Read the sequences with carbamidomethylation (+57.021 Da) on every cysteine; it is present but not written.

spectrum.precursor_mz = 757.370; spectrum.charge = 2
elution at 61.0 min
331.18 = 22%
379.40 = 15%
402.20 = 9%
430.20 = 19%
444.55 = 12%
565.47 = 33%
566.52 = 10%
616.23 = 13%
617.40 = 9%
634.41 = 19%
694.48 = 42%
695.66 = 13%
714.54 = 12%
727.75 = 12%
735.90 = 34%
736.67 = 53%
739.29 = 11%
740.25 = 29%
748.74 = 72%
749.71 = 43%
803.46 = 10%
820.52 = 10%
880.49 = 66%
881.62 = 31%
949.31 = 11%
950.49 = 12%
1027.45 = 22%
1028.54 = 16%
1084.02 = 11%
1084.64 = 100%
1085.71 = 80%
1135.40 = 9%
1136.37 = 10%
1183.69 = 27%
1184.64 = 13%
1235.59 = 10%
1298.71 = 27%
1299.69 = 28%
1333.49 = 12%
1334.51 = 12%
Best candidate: SQDVGFWEGEVVR(+6) [firm, 99%]
PTMs: a heavy SILAC label on R13; Calculated monoisotopic mass: 1512.7304 Da; Intensity explained: 67%; Backbone bonds with an ion: 8 of 12; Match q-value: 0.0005; From protein: LIM domain and actin-binding protein 1 (Lima1, Q9ERG0); Protein positions: 720-732; Neutral mass: 1512.725 Da; Order not shown by the fragments: S1-Q2, G9-E10, V11-R13
Explained peaks: 379.40 is y3, 565.47 is y5, 694.48 is y6, 880.49 is y7, 1027.45 is y8, 1084.64 is y9, 1183.69 is y10, 1298.71 is y11, 331.18 is b3, 430.20 is b4, 634.41 is b6, 820.52 is b7, 1135.40 is b10, 803.46 is b7-NH3, 402.20 is a4, 748.74 is precursor-H2O(2+), 566.52 is y5+i, 695.66 is y6+i, 881.62 is y7+i, 1028.54 is y8+i, 1085.71 is y9+i, 1184.64 is y10+i

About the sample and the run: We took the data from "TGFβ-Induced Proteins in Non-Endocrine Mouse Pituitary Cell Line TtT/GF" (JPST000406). Species: Mus musculus. Conditions of this sample: strain: TtT/GF; material: cultured cells; silac mix: vehicle (light) and TGFβ (heavy); fraction: fraction 2. Protease for the digest: trypsin. The mass spectrometer was LTQ Orbitrap. The fragment scans are low resolution (about ±0.5 m/z).